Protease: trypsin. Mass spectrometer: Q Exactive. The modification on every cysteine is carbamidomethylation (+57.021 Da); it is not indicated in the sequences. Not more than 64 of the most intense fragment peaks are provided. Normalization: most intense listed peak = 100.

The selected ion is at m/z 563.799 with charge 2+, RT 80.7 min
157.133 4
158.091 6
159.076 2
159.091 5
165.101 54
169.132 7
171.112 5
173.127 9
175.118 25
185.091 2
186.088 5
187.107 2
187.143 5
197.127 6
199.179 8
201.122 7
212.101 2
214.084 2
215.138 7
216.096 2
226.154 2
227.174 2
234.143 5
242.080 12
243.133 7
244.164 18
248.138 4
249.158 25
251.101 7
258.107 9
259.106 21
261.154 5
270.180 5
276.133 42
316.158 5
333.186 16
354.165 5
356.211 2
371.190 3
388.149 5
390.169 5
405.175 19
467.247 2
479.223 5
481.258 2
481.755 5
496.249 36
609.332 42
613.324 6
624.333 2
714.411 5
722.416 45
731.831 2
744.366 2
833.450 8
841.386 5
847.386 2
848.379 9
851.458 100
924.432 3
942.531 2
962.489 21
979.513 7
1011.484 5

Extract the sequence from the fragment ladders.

Converting the precursor at m/z 563.799 (2+) to neutral mass gives 1125.583 Da.

In the y series, reading runs from the C-terminus and begins at water plus a proton (19.018):
y1 175.118: +156.100 = R
y3 333.186: +158.068 = possibly A + S, or G + T
y4 496.249: +163.063 = Y
y5 609.332: +113.083 = L/I
y6 722.416: +113.084 = L/I
y7 851.458: +129.042 = E
y8 979.513: +128.055 = Q
Mass difference, last y ion to MH+: 147.08 = F

The b series is read from the N-terminus and starts from a proton (1.007):
b2 276.133: +275.126 = possibly F + Q, or K + M(+15.99)
b3 405.175: +129.042 = E

That gives FQELLY[158.068 Da]R; these steps do not settle the rest. Any L could be I.

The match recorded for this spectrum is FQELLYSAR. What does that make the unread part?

158.068 Da is SA, whose residues add up to 158.069.
Its calculated mass is 1125.582 Da, and the precursor gives 1125.583.

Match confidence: 99%
Peak identities: 175.12 (y1+), 333.19 (y3+), 496.25 (y4+), 609.33 (y5+), 722.42 (y6+), 851.46 (y7+), 979.51 (y8+), 276.13 (b2+), 405.18 (b3+), 158.09 (y1-NH3+), 316.16 (y3-NH3+), 479.22 (y4-NH3+), 833.45 (y7-H2O+), 962.49 (y8-NH3+), 481.26 (y8-H2O++), 259.11 (b2-NH3+), 388.15 (b3-NH3+), 248.14 (a2+), 159.08 (int SA), 199.18 (int LL-CO), 215.14 (int EL-CO), 227.17 (int LL), 243.13 (int EL), 251.10 (int YS), 258.11 (int QE), 371.19 (int QEL)